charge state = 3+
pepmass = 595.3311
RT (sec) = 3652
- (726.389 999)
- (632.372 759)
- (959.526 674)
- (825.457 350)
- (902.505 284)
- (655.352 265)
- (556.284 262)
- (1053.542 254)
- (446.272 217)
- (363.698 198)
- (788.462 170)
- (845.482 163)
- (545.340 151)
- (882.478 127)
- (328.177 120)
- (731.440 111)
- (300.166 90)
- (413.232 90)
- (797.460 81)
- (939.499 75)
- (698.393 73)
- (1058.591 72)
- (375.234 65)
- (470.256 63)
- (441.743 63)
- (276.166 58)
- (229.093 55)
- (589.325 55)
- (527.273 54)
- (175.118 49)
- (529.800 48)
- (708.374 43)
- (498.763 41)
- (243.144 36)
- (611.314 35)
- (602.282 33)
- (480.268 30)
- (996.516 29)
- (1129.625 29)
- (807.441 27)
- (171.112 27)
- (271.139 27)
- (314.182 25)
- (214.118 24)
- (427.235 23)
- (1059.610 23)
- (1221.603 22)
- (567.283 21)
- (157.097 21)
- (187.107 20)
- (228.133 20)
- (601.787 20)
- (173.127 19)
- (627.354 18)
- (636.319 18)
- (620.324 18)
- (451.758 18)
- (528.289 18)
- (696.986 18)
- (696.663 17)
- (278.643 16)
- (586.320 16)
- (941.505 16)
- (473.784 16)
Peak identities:
175.118  y1+
276.166  y2+
375.234  y3+
446.272  y4+
545.340  y5+
632.372  y6+
731.440  y7+
788.462  y8+
845.482  y9+
902.505  y10+
451.758  y10++
959.526  y11+
480.268  y11++
1058.591  y12+
529.800  y12++
1129.625  y13+
556.284  b4+
278.643  b4++
655.352  b5+
328.177  b5++
726.389  b6+
363.698  b6++
825.457  b7+
413.232  b7++
882.478  b8+
441.743  b8++
939.499  b9+
470.256  b9++
996.516  b10+
498.763  b10++
1053.542  b11+
527.273  b11++
620.324  b13++
708.374  b6-H2O+
807.441  b7-H2O+
611.314  b13-H2O++
528.289  a4+
627.354  a5+
698.393  a6+
797.460  a7+
589.325  precursor-H2O+++
157.097  int VG
171.112  int VA
187.107  int VS
214.118  int VN
228.133  int AVG
229.093  int GGGG
271.139  int VGGG
Top candidate: [Carbamidomethyl]-RVNEVAVGGGGVSVAVTR (0.45); alternatively RVNE[Carbamidomethyl]VAVGGGGVSVAVTR (0.15)
Positional isomers that this scan does not fully resolve.
Measured neutral mass: 1782.971 Da

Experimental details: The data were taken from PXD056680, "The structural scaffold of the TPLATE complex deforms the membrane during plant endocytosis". The analysed material came from Arabidopsis thaliana. enzyme=trypsin.